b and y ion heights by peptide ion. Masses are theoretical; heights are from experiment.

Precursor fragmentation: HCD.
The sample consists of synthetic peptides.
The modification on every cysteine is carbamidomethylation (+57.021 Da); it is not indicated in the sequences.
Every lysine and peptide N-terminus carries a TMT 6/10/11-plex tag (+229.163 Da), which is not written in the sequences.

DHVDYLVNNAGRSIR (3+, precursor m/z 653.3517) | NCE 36
175.119 / 50 (y1)
241.632 / 4 (b2++)
266.172 / 1 (y4++)
288.203 / 5 (y2)
291.166 / 4 (b3++)
330.201 / 10 (y6++)
345.197 / 37 (b1)
348.679 / 100 (b4++)
375.235 / 10 (y3)
387.222 / 4 (y7++)
430.211 / 78 (b5++)
444.244 / 5 (y8++)
482.256 / 29 (b2)
486.753 / 22 (b6++)
493.778 / 5 (y9++)
536.287 / 3 (b7++)
550.320 / 4 (y10++)
581.324 / 11 (b3)
588.358 / 2 (y5)
593.309 / 4 (b8++)
631.852 / 75 (y11++)
650.330 / 2 (b9++)
659.395 / 4 (y6)
689.365 / 14 (y12++)
696.351 / 60 (b4)
714.359 / 2 (b11++)
738.900 / 9 (y13++)
773.438 / 2 (y7)
792.410 / 7 (b12++)
807.429 / 45 (y14++)
835.926 / 7 (b13++)
859.415 / 21 (b5)
887.481 / 9 (y8)
892.468 / 11 (b14++)
972.499 / 11 (b6)
986.549 / 4 (y9)
1071.567 / 3 (b7)

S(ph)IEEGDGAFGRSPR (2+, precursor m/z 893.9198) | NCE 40
175.119 / 55 (y1)
272.172 / 69 (y2)
359.204 / 54 (y3)
397.169 / 22 (b1)
424.230 / 79 (y8++)
481.744 / 3 (y9++)
510.253 / 11 (b2)
515.305 / 10 (y4)
572.326 / 9 (y5)
574.776 / 8 (y11++)
639.295 / 9 (b3)
695.839 / 10 (y13++)
719.395 / 5 (y6)
847.453 / 100 (y8)
962.480 / 4 (y9)
1019.502 / 9 (y10)
1148.544 / 8 (y11)

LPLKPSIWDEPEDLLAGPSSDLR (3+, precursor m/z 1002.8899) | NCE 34
175.119 / 11 (y1)
288.203 / 92 (y2)
343.254 / 100 (b1)
455.828 / 37 (b4++)
490.262 / 3 (y4)
504.355 / 3 (b5++)
547.871 / 18 (b6++)
553.391 / 8 (b3)
604.413 / 32 (b7++)
674.347 / 11 (y6)
685.352 / 5 (y13++)
697.452 / 18 (b8++)
731.368 / 34 (y7)
754.966 / 100 (b9++)
802.405 / 34 (y8)
819.487 / 61 (b10++)
868.013 / 5 (b11++)
910.649 / 18 (b4)
915.489 / 21 (y9)
932.535 / 8 (b12++)
990.048 / 63 (b13++)
1028.573 / 39 (y10)
1046.590 / 21 (b14++)
1103.132 / 16 (b15++)
1138.651 / 11 (b16++)
1143.600 / 8 (y11)
1167.161 / 3 (b17++)
1207.818 / 5 (b7)
1227.639 / 5 (y20++)
1272.643 / 5 (y12)
1332.708 / 45 (y22++)
1360.233 / 8 (b21++)
1369.696 / 39 (y13)
1498.738 / 21 (y14)
1508.924 / 5 (b9)
1613.765 / 8 (y15)
1637.967 / 5 (b10)
1799.845 / 5 (y16)

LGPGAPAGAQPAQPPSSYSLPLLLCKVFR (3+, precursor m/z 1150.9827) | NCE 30
175.119 / 4 (y1)
322.187 / 1 (y2)
343.254 / 5 (b1)
400.276 / 3 (b2)
469.776 / 1 (y5++)
625.387 / 23 (b5)
687.928 / 9 (y9++)
744.470 / 2 (y10++)
787.986 / 2 (y11++)
793.477 / 5 (b7)
850.498 / 5 (b8)
921.536 / 14 (b9)
938.544 / 3 (y5)
1005.076 / 4 (y15++)
1049.594 / 56 (b10)
1051.628 / 5 (y6)
1053.603 / 100 (y16++)
1117.632 / 8 (y17++)
1164.712 / 3 (y7)
1201.677 / 19 (y19++)
1217.684 / 12 (b12)
1345.743 / 49 (b13)
1374.849 / 20 (y9)
1413.781 / 7 (y24++)
1487.933 / 2 (y10)
1554.847 / 3 (y28++)
1574.965 / 4 (y11)
1738.029 / 2 (y12)
1825.061 / 1 (y13)
1912.093 / 1 (y14)

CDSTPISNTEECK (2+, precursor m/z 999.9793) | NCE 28
505.228 / 75 (b2)
536.306 / 25 (y2)
665.349 / 25 (y3)
693.307 / 100 (b4)
903.444 / 25 (b6)
1096.514 / 25 (y7)
1306.651 / 50 (y9)

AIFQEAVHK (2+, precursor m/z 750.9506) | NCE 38
301.207 / 85 (b1)
376.276 / 83 (y1)
414.291 / 64 (b2)
513.335 / 100 (y2)
544.309 / 4 (y7++)
561.360 / 31 (b3)
563.316 / 2 (b8++)
600.851 / 3 (y8++)
612.403 / 26 (y3)
683.440 / 31 (y4)
689.418 / 25 (b4)
812.483 / 17 (y5)
818.461 / 43 (b5)
889.498 / 52 (b6)
940.541 / 12 (y6)
988.567 / 39 (b7)
1087.610 / 23 (y7)
1125.625 / 10 (b8)
1200.694 / 11 (y8)

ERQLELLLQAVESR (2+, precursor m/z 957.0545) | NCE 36
175.119 / 42 (y1)
262.151 / 100 (y2)
359.213 / 17 (b1)
515.314 / 25 (b2)
556.337 / 25 (b7++)
612.879 / 25 (b8++)
676.909 / 67 (b9++)
712.427 / 75 (b10++)
761.961 / 17 (b11++)
777.952 / 50 (y13++)
802.442 / 8 (y7)
826.483 / 25 (b12++)
869.999 / 17 (b13++)
885.499 / 33 (b5)
915.526 / 17 (y8)
1028.610 / 33 (y9)
1111.667 / 17 (b7)
1157.652 / 17 (y10)
1224.751 / 17 (b8)
1270.737 / 17 (y11)
1352.810 / 17 (b9)
1398.795 / 25 (y12)
1423.847 / 8 (b10)
1651.958 / 25 (b12)

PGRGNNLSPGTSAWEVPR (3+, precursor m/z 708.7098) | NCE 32
175.119 / 15 (y1)
272.172 / 23 (y2)
371.240 / 31 (y3)
413.230 / 23 (b6++)
469.772 / 31 (b7++)
500.283 / 8 (y4)
513.288 / 77 (b8++)
550.280 / 31 (y10++)
590.325 / 8 (b10++)
640.849 / 8 (b11++)
684.365 / 15 (b12++)
686.362 / 23 (y5)
719.884 / 31 (b13++)
757.399 / 15 (y6)
812.923 / 15 (b14++)
825.453 / 8 (b6)
844.431 / 15 (y7)
877.445 / 54 (b15++)
926.979 / 15 (b16++)
938.537 / 8 (b7)
945.479 / 15 (y8)
975.505 / 15 (b17++)
1002.500 / 23 (y9)
1025.569 / 23 (b8)
1099.553 / 100 (y10)
1186.585 / 31 (y11)

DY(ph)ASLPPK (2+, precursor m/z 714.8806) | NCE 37
345.197 / 16 (b1)
376.276 / 41 (y1)
473.328 / 26 (y2)
570.381 / 100 (y3)
588.227 / 7 (b2)
659.264 / 10 (b3)
683.465 / 6 (y4)
746.296 / 22 (b4)
770.497 / 4 (y5)
841.534 / 2 (y6)
859.380 / 32 (b5)
956.433 / 3 (b6)
1084.564 / 2 (y7)

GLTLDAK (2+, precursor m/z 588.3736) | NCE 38
287.192 / 28 (b1)
376.276 / 24 (y1)
400.276 / 27 (b2)
447.313 / 100 (y2)
501.323 / 27 (b3)
562.340 / 22 (y3)
614.407 / 14 (b4)
675.424 / 13 (y4)
729.434 / 64 (b5)
776.472 / 16 (y5)
800.472 / 9 (b6)
889.556 / 5 (y6)